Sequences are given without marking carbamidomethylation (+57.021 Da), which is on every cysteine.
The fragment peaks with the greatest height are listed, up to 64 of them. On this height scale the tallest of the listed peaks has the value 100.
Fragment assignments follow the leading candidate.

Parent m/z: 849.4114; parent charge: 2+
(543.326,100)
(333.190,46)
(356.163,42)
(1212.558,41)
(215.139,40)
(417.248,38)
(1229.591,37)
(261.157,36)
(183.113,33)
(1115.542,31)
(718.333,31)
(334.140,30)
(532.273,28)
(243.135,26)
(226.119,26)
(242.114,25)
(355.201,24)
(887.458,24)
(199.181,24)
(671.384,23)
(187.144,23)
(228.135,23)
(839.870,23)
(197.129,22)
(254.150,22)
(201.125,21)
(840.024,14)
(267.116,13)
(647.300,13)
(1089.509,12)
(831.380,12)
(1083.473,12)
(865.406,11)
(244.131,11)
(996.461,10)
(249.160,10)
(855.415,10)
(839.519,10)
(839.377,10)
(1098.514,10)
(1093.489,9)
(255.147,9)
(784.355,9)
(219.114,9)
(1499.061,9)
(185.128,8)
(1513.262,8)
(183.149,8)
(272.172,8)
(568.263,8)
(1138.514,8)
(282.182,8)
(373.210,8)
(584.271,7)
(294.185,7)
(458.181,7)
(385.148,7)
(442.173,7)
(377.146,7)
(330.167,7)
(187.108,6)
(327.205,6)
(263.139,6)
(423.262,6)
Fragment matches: [(261.16, "y2"), (417.25, "y4"), (532.27, "y5"), (647.30, "y6"), (718.33, "y7"), (865.41, "y8"), (996.46, "y9"), (1083.47, "y10"), (201.13, "b2"), (373.21, "b4"), (244.13, "y2-17"), (784.36, "y15-17^2"), (183.11, "b2-18"), (254.15, "b3-18"), (355.20, "b4-18"), (330.17, "int LES"), (334.14, "int FAD")]
Suggested sequence: LSATLESMFADDGVNK, firm
Mods: none
Precursor error: +6.1 ppm
Intensity explained: 29%
Bond coverage: 10 of 15
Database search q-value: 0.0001
Order taken from the database: L1-S2, A3-T4, L5-E6, G13-V14, N15-K16

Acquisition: Experimental condition: organism: Escherichia coli prey with Bdellovibrio bacteriovorus predator; strain: B. bacteriovorus HD100 Δbd0875 on E. coli S17-1; material: empty bdelloplasts enriched by Percoll gradient; genotype: predator deletion of bd0875 (MIDAS adhesin). Proteolysis: trypsin. Spectra from Q Exactive, fragmentation method HCD.